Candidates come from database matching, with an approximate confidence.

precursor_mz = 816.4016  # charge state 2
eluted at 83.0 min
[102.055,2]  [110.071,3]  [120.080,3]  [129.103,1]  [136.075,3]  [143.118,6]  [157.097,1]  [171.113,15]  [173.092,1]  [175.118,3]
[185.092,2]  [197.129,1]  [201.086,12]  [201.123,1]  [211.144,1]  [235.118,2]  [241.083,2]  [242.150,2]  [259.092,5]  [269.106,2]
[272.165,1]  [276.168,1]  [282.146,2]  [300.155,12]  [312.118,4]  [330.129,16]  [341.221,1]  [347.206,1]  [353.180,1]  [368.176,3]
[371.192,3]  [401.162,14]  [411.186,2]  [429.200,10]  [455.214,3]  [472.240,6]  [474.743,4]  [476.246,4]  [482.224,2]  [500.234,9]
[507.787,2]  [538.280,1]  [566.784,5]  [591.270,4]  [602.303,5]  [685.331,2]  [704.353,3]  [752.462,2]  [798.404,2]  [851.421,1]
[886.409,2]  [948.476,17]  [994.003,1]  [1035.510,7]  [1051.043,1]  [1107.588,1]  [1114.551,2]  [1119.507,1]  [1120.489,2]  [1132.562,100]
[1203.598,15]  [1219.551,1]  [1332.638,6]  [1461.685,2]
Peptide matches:
1. VAEEAPSPFLDEATR	99%
Modifications: none
Molecular formula: C71H110N18O26
Calculated mass: 1630.7839 Da
Matched intensity: 83%
Bond coverage: 13 of 14
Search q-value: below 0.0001
Order taken from the database: V1-A2
Assigned peaks: imm. E (102.055) | imm. F (120.080) | a2 (143.118) | internal-PS-CO (157.097) | b2 (171.113) | internal-AT (173.092) | y1 (175.118) | internal-PS (185.092) | internal-AE (201.086) | internal-EE-H2O (241.083) | internal-EE (259.092) | y2 (276.168) | b3-H2O (282.146) | b3 (300.155) | internal-AEE-H2O (312.118) | internal-AEE (330.129) | y3 (347.206) | internal-APSP (353.180) | b4-H2O (411.186) | b4 (429.200) | a5 (472.240) | y8 2+ (474.743) | y4 (476.246) | b5-H2O (482.224) | b5 (500.234) | y10 2+ (566.784) | y5 (591.270) | y11 2+ (602.303) | y6 (704.353) | y7 (851.421) | y8 (948.476) | y9 (1035.510) | y10-H2O (1114.551) | y10 (1132.562) | y11 (1203.598) | y12 (1332.638) | y13 (1461.685)

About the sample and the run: Proteins were digested with trypsin. Note that the data were acquired on Orbitrap Exploris 480 with HCD fragmentation.